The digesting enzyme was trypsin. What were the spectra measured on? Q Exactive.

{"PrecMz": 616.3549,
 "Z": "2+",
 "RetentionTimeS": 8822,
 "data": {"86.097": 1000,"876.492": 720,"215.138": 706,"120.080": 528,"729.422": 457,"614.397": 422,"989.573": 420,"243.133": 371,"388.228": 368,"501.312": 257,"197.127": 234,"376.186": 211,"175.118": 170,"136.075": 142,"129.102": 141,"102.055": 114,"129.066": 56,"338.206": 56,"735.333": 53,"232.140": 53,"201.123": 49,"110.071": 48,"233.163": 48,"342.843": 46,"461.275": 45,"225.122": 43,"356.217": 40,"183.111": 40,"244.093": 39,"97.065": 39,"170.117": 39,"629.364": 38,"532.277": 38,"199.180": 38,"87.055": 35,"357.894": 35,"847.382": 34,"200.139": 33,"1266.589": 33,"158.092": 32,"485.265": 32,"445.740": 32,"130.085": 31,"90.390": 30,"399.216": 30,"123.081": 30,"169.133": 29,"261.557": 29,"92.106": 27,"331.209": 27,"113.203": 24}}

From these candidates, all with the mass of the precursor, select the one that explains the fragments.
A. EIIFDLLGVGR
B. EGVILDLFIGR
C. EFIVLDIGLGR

Selected: A, EIIFDLLGVGR.

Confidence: secure, 99%
Identified fragments: 86.097 is imm L/I; 876.492 is y8; 215.138 is a2; 120.080 is imm F; 729.422 is y7; 614.397 is y6; 989.573 is y9; 243.133 is b2; 388.228 is y4; 501.312 is y5; 376.186 is int(IFD); 175.118 is y1; 102.055 is a1; 338.206 is b3-H2O; 232.140 is y2; 225.122 is b2-H2O; 356.217 is b3; 158.092 is y1-NH3; 331.209 is y3